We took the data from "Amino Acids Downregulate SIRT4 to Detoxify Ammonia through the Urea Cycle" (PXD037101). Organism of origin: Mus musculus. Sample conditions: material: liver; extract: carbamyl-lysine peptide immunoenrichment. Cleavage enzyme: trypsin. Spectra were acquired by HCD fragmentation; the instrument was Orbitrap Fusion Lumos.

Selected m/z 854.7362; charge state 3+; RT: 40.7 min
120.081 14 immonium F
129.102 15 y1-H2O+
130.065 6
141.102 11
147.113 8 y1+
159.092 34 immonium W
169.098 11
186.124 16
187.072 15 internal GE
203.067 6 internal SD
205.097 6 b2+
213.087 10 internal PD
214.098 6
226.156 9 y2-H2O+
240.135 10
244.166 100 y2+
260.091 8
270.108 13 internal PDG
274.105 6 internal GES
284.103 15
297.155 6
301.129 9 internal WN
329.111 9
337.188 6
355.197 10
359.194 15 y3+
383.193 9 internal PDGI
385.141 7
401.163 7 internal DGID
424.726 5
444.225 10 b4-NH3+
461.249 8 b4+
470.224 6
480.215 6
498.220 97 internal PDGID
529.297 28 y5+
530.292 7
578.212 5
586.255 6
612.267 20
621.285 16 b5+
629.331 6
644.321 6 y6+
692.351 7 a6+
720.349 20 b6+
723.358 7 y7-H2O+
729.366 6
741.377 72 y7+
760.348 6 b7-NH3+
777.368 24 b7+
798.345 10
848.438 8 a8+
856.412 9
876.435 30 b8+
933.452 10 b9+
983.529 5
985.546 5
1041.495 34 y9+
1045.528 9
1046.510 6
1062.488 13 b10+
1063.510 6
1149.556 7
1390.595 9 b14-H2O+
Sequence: FGAK(+57.02)C(+57.02)VGVGESDGSIWNPDGIDPK (70%)
Neutral mass: 2561.187 Da